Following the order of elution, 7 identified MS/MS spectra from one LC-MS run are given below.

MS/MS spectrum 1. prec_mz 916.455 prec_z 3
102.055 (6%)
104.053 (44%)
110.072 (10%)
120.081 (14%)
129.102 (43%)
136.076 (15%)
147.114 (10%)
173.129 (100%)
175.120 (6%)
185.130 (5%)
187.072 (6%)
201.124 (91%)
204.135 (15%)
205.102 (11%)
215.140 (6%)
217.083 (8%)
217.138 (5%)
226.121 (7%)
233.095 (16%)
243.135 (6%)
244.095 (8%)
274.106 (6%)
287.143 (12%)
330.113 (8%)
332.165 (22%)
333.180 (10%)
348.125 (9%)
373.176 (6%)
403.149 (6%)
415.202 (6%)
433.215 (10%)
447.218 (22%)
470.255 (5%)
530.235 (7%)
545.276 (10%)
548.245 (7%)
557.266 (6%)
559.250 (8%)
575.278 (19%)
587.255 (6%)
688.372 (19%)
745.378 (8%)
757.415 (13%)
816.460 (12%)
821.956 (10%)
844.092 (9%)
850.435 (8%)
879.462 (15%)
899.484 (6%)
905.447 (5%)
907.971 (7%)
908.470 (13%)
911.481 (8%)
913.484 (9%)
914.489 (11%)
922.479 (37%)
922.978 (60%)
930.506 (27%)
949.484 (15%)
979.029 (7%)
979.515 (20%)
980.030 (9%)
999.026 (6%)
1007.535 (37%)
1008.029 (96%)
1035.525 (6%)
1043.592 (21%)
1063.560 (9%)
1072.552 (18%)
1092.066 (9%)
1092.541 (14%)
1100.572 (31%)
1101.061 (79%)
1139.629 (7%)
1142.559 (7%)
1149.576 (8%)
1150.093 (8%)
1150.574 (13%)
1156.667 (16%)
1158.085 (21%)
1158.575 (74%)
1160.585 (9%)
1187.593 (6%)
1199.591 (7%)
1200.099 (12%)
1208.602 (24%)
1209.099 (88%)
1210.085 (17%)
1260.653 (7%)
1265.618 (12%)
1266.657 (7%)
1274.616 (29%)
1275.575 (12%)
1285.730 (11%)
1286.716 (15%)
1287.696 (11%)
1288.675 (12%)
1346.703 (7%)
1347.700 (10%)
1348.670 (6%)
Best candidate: SLMTDGEGLSDENLELLNKLQNEGK
Confidence: very strong, 99%
Intensity explained: 54%
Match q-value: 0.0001
Measured neutral mass: 2746.343 Da
Fragment annotation: immonium E at 102.055, immonium M at 104.053, y1-H2O at 129.102, y1 at 147.114, a2 at 173.129, GE internal at 187.072, b2 at 201.124, y2 at 204.135, MT-CO internal at 205.102, LE-CO internal at 215.140, TD internal at 217.083, MT internal at 233.095, LE internal at 243.135, EN internal at 244.095, TDG internal at 274.106, MTD-H2O internal at 330.113, b3 at 332.165, y3 at 333.180, MTD internal at 348.125, GLSD internal at 373.176, TDGE internal at 403.149, b4-H2O at 415.202, b4 at 433.215, y4 at 447.218, b5-H2O at 530.235, b5 at 548.245, y5-H2O at 557.266, y5 at 575.278, b6-H2O at 587.255, y6 at 688.372, y7 at 816.460, y8-NH3 at 913.484, y16++ at 922.479, y16++ isotope at 922.978, y8 at 930.506, y17++ at 979.029, y18-NH3++ at 999.026, y18++ at 1007.535, y9 at 1043.592, y19-NH3++ at 1063.560, y20-NH3++ at 1092.066, y20++ at 1100.572, y10-NH3 at 1139.629, b21-NH3++ at 1142.559, y21-NH3++ at 1149.576, y10 at 1156.667, y21++ at 1158.085, b22-NH3++ at 1199.591, y22-NH3++ at 1200.099, y22++ at 1208.602, y23-NH3++ at 1265.618, y11 at 1285.730

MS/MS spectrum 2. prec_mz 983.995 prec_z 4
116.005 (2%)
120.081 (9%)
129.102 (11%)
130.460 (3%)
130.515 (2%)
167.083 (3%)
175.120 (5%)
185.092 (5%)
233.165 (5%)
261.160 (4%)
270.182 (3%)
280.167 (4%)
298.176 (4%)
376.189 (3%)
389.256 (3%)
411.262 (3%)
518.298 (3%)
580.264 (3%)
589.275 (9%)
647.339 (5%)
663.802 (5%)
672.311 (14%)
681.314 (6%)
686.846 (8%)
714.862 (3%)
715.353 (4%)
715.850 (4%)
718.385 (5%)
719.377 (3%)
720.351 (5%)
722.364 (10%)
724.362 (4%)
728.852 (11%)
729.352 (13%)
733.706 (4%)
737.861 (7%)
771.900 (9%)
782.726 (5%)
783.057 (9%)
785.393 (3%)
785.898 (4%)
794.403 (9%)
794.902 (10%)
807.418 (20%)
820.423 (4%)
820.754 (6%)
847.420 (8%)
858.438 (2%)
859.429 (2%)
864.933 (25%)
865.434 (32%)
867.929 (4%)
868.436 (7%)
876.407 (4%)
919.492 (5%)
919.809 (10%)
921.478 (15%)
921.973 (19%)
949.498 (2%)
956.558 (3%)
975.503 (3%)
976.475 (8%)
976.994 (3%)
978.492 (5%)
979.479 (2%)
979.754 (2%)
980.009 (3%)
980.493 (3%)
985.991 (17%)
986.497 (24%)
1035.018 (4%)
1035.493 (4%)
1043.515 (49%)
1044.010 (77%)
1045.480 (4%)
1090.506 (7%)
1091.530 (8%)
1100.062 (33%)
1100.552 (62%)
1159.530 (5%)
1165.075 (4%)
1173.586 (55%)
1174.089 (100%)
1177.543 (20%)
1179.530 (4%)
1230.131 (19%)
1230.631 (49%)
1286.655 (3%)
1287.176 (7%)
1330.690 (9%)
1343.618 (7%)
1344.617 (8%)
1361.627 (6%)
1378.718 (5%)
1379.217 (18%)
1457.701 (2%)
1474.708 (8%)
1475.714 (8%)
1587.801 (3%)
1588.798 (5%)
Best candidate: KIFEEAEENSPSIIFIDEIDAVAPKRDEASGEVER
Confidence: very strong, 99%
Intensity explained: 82%
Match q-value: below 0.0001
Measured neutral mass: 3931.951 Da
Fragment annotation: immonium F at 120.081, SP-H2O internal at 167.083, y1 at 175.120, SP internal at 185.092, IF-CO internal at 233.165, IF internal at 261.160, PSI-H2O internal at 280.167, PSI internal at 298.176, FID internal at 376.189, b3 at 389.256, PSII internal at 411.262, b4 at 518.298, b10-H2O++ at 580.264, b10++ at 589.275, b5 at 647.339, b12-H2O++ at 672.311, b12++ at 681.314, y12++ at 686.846, b6 at 718.385, y13++ at 722.364, b13-H2O++ at 728.852, y7-H2O at 729.352, y20+++ at 733.706, b13++ at 737.861, y14++ at 771.900, y21+++ at 782.726, y21+++ isotope at 783.057, b14-H2O++ at 785.393, b14-NH3++ at 785.898, b14++ at 794.403, b14++ isotope at 794.902, y15++ at 807.418, y22+++ at 820.423, y22+++ isotope at 820.754, b7 at 847.420, b15-NH3++ at 859.429, y16++ at 864.933, y16++ isotope at 865.434, b15++ at 867.929, b15++ isotope at 868.436, y8 at 876.407, y25+++ at 919.492, y17++ at 921.478, y17++ isotope at 921.973, b8 at 976.475, y18-H2O++ at 976.994, prec-H2O++++ at 979.479, y18++ at 985.991, y27+++ at 986.497, y19++ at 1043.515, y19++ isotope at 1044.010, b9 at 1090.506, y20-NH3++ at 1091.530, y20++ at 1100.062, b10-H2O at 1159.530, y21-NH3++ at 1165.075, y21++ at 1173.586, y21++ isotope at 1174.089, b10 at 1177.543, y22++ at 1230.131, y22++ isotope at 1230.631, y23++ at 1286.655, b12-H2O at 1343.618, b12-NH3 at 1344.617, b12 at 1361.627, y25++ at 1378.718, b13-NH3 at 1457.701, b13 at 1474.708, b13 isotope at 1475.714, b14 at 1587.801, b14 isotope at 1588.798

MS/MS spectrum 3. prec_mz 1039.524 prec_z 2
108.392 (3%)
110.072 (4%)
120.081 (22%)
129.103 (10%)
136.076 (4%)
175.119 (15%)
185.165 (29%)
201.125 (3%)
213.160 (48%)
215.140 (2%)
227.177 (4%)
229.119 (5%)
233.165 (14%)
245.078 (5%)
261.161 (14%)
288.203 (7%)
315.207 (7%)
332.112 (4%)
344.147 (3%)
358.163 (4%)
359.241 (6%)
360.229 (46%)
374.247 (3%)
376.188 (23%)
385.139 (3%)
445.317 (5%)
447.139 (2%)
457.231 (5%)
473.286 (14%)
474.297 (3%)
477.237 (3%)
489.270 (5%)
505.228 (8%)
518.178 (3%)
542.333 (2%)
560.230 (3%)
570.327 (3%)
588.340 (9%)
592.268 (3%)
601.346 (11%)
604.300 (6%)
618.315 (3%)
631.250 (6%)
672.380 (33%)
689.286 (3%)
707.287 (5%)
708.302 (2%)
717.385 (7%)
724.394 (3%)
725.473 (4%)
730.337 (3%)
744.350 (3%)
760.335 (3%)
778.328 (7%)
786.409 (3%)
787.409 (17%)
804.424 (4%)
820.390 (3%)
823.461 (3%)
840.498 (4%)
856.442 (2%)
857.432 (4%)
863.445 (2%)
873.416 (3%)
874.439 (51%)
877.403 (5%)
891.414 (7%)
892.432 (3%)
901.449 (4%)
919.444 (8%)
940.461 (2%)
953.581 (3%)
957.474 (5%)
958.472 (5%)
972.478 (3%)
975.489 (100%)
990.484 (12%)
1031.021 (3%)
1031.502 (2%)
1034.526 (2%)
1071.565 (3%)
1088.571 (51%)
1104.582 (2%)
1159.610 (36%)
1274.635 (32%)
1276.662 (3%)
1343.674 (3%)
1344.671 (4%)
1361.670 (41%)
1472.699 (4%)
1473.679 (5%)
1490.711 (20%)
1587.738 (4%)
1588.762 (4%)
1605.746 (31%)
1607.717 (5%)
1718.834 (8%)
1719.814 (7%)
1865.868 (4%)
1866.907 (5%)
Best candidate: VIFLDESDALTSDAQNALR
Confidence: very strong, 99%
Intensity explained: 77%
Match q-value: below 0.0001
Measured neutral mass: 2077.033 Da
Fragment annotation: immonium F at 120.081, y1 at 175.119, a2 at 185.165, LD-CO internal at 201.125, b2 at 213.160, LT internal at 215.140, LD internal at 229.119, IF-CO internal at 233.165, DE internal at 245.078, IF internal at 261.161, y2 at 288.203, DES internal at 332.112, LDE internal at 358.163, y3 at 359.241, b3 at 360.229, IFL internal at 374.247, FLD internal at 376.188, DESD internal at 447.139, y4 at 473.286, IFLD internal at 489.270, FLDE internal at 505.228, b5-H2O at 570.327, b5 at 588.340, y5 at 601.346, y6 at 672.380, b6 at 717.385, b7-H2O at 786.409, y7 at 787.409, b7 at 804.424, y8 at 874.439, b8 at 919.444, y9-H2O at 957.474, y9-H2O isotope at 958.472, b9-H2O at 972.478, y9 at 975.489, b9 at 990.484, prec-NH3++ at 1031.021, y10 at 1088.571, y11 at 1159.610, y12 at 1274.635, y13 at 1361.670, y14-H2O at 1472.699, y14-NH3 at 1473.679, y14 at 1490.711, y16 at 1718.834, b16 at 1719.814

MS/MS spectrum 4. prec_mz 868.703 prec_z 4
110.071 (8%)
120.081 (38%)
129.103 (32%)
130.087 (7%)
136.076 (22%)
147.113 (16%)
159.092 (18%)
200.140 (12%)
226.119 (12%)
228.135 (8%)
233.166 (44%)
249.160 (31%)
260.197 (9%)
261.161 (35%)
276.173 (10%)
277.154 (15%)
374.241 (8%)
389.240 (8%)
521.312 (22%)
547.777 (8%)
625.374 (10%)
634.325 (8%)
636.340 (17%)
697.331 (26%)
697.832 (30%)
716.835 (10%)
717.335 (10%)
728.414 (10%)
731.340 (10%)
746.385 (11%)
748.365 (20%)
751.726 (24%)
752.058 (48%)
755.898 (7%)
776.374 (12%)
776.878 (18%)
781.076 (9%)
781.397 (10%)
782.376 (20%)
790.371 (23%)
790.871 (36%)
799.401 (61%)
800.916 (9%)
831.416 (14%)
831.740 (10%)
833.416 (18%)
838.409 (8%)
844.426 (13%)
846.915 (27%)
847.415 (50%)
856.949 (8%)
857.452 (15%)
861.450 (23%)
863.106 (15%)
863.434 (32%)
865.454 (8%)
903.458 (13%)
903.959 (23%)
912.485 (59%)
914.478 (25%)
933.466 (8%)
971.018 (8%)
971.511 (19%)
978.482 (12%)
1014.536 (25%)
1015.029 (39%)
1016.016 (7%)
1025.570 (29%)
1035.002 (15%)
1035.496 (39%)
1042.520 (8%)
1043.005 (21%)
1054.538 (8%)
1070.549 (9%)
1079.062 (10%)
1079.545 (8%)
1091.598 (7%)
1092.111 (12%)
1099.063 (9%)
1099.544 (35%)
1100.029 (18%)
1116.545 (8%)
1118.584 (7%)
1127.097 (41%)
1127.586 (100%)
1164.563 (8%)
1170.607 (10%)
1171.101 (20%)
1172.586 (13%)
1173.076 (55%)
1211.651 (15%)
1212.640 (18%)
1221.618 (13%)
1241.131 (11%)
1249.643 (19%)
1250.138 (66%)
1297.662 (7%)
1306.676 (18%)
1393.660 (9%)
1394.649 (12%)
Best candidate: LYNSGVNILGTSPQSIDLAEDRDQFIHVLEK
Confidence: very strong, 98%
Intensity explained: 32%
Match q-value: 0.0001
Measured neutral mass: 3470.783 Da
Fragment annotation: immonium H at 110.071, immonium F at 120.081, y1-H2O at 129.103, y1-NH3 at 130.087, immonium Y at 136.076, y1 at 147.113, a2 at 249.160, b2 at 277.154, y3 at 389.240, y5 at 625.374, b6 at 634.325, b7-NH3 at 731.340, b7 at 748.365, y19+++ at 751.726, y19+++ isotope at 752.058, y12-H2O++ at 755.898, y22+++ at 833.416, b8-NH3 at 844.426, y14++ at 856.949, y14++ isotope at 857.452, b8 at 861.450, y15++ at 914.478, y16++ at 971.018, y17++ at 1014.536, y17++ isotope at 1015.029, y19-NH3++ at 1118.584, y19++ at 1127.097, y20++ at 1170.607, y20++ isotope at 1171.101, b22++ at 1172.586, b23-NH3++ at 1221.618, y22-NH3++ at 1241.131, y22++ at 1249.643, y23-NH3++ at 1297.662
Probably co-isolated: LFFKNGRDDNGEWLIYDFNLK/3 at m/z 868.77, with y2 at 260.197, b2 at 261.161, y3 at 374.241, y4 at 521.312, y5 at 636.340, y6 at 799.401, y7 at 912.485, y8 at 1025.570, y9 at 1211.651, b12 at 1393.660

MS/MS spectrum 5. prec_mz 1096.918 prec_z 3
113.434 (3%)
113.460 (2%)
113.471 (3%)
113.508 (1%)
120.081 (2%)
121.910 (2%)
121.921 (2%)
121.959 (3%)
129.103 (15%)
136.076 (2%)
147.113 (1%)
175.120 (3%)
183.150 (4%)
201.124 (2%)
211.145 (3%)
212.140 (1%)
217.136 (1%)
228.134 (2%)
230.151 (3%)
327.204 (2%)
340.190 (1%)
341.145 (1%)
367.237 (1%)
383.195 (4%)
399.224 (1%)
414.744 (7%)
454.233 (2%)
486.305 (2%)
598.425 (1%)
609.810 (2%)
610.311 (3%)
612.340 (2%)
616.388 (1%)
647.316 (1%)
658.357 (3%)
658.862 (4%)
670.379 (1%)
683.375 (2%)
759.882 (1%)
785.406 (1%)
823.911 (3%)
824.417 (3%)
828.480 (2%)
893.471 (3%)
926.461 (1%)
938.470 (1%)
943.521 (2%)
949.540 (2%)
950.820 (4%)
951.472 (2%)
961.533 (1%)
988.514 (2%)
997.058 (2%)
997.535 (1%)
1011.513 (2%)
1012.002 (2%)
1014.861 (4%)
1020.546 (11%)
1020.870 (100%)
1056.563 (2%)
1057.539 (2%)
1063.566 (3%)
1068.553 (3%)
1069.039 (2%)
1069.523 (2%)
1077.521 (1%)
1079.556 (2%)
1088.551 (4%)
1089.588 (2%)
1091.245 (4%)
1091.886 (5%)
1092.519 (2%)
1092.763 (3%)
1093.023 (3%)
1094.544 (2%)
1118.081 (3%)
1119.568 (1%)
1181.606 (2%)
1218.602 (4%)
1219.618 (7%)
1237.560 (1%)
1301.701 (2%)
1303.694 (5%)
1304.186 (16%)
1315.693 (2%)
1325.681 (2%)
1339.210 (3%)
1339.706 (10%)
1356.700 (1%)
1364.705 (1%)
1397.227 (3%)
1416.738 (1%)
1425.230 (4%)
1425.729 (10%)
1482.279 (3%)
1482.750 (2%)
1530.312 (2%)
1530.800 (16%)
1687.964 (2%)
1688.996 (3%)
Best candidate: TKPIGDAPFKVIFLDESDALTSDAQNALRR
Confidence: strong, 90%
Intensity explained: 19%
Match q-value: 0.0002
Measured neutral mass: 3287.732 Da
Fragment annotation: immonium F at 120.081, y1 at 175.120, b2-H2O at 212.140, b2 at 230.151, b3 at 327.204, y7++ at 414.744, b6 at 612.340, y12++ at 658.357, y12++ isotope at 658.862, b7 at 683.375, y15++ at 823.911, y15++ isotope at 824.417, y7 at 828.480, y8 at 943.521, y18++ at 1011.513, b20++ at 1079.556, prec-NH3+++ at 1091.245, y21++ at 1181.606, y23++ at 1303.694, y12 at 1315.693, y24++ at 1339.210, y26-NH3++ at 1416.738, y26++ at 1425.230, y26++ isotope at 1425.729, y28++ at 1530.312

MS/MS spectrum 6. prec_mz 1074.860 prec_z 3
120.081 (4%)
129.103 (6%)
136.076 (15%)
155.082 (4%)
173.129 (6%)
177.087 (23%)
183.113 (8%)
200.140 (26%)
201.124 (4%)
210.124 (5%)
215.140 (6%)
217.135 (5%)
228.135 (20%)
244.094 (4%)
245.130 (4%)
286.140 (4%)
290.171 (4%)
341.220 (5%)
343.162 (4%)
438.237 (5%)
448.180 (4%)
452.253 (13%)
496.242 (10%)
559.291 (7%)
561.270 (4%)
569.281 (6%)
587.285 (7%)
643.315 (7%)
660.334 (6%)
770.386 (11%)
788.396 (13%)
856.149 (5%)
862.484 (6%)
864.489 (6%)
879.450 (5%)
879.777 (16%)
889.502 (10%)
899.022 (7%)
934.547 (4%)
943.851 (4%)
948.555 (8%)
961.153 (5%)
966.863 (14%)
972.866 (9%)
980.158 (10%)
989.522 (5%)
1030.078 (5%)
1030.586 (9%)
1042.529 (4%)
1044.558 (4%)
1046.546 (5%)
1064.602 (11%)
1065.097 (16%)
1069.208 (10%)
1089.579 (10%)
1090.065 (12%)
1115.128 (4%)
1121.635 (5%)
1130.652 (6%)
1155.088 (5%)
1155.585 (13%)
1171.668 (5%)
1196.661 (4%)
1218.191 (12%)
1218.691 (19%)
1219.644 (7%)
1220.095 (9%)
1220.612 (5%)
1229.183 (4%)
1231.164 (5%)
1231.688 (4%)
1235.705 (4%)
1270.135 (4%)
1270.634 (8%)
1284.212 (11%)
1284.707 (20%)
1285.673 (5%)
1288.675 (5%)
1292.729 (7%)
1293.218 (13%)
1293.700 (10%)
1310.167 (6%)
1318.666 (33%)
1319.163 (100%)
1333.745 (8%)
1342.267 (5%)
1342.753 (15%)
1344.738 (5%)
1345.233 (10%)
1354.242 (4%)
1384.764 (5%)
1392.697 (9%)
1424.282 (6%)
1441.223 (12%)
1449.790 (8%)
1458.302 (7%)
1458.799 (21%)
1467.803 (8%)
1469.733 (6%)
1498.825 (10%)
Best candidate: VGEGPFPTEMSLQEAENLGVVEYGTVTGRR
Confidence: strong, 90%
Intensity explained: 31%
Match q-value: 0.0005
Measured neutral mass: 3221.558 Da
Fragment annotation: immonium F at 120.081, a2 at 129.103, immonium Y at 136.076, b3 at 286.140, b4 at 343.162, a6 at 559.291, b6-H2O at 569.281, b6 at 587.285, y18++ at 989.522, prec-NH3+++ at 1069.208, y20++ at 1089.579, y21++ at 1155.088, y21++ isotope at 1155.585, y11-H2O at 1218.691, y11-NH3 at 1219.644, y23++ at 1270.135, y23++ isotope at 1270.634, y12 at 1293.700, y24-NH3++ at 1310.167, y24++ at 1318.666, y24++ isotope at 1319.163

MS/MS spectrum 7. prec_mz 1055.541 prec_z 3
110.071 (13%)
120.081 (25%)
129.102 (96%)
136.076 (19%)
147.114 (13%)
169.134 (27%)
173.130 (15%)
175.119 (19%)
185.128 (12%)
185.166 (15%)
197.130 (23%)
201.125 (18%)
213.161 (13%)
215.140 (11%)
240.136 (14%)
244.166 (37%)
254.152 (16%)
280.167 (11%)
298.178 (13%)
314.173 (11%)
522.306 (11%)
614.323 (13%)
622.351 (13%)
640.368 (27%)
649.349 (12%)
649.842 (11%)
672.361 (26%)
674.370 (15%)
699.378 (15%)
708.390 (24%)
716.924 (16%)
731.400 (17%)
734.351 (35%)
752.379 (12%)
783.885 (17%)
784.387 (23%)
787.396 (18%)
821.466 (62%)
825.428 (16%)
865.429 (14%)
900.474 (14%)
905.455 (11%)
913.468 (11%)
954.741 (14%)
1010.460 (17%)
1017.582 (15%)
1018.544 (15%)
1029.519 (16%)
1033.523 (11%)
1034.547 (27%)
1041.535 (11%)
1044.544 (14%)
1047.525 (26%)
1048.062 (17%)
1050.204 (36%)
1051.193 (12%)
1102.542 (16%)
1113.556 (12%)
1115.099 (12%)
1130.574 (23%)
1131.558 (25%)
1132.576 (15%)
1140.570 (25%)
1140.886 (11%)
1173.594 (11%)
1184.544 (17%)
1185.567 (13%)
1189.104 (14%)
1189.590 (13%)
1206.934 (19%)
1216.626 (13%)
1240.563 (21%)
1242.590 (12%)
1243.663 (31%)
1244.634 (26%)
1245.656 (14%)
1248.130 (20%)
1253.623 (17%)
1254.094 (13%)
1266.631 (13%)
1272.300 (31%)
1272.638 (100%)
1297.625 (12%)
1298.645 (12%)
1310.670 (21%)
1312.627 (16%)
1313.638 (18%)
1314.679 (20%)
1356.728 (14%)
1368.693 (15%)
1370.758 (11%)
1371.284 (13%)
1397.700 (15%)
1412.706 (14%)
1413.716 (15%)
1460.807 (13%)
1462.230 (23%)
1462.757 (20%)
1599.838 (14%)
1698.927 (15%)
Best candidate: RGM[Oxidation]DFGSSGVTEKVVNQLLTELDGLEEPK
Confidence: strong, 90%
Intensity explained: 24%
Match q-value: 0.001
Measured neutral mass: 3163.601 Da
Fragment annotation: immonium F at 120.081, y1-H2O at 129.102, y1 at 147.114, y2 at 244.166, y6 at 672.361, b14++ at 734.351, b15++ at 783.885, b15++ isotope at 784.387, y7 at 787.396, y8 at 900.474, b10 at 1010.460, y18-H2O++ at 1018.544, y9 at 1029.519, y10-NH3 at 1113.556, y10 at 1130.574, b22++ at 1189.590, y11 at 1243.663, b24-H2O++ at 1266.631, y12 at 1356.728

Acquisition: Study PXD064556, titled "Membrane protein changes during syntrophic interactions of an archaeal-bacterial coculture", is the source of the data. Organisms in this study: Nitratidesulfovibrio vulgaris str. Hildenborough and Methanococcus maripaludis S2. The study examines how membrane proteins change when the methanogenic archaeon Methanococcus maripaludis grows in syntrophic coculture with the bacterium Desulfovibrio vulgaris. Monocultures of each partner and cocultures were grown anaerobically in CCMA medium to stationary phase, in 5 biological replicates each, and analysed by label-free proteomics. enzyme=trypsin. Mass spectrometer: Orbitrap Exploris 480. Fragmentation method: HCD.